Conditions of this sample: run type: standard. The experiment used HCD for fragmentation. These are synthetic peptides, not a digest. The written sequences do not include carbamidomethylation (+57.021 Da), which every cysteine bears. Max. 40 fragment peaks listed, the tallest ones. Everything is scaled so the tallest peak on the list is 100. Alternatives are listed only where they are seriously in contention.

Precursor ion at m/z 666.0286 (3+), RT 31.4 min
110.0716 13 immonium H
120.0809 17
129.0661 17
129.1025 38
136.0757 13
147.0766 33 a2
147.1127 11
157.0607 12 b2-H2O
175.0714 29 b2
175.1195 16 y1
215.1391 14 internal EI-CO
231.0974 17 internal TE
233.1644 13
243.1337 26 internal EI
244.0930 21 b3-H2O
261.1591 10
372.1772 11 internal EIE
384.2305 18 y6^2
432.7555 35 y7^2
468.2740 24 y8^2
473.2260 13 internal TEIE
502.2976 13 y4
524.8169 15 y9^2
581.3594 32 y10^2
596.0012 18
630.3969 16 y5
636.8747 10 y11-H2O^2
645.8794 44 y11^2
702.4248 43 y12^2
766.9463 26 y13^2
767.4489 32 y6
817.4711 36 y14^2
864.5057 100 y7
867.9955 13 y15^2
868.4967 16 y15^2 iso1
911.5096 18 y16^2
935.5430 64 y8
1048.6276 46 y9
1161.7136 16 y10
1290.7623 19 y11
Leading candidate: SSSTTEIEIIAPHKVVER, firm, 99%
Modifications: none | Formula: C86H146N24O30 | Calculated monoisotopic mass: 1995.0637 Da | Mass error: +0.2 ppm | Explained intensity: 86% | Bonds covered: 14 of 17 | Neutral mass: 1995.064 Da | Order not shown by the fragments: V15-E17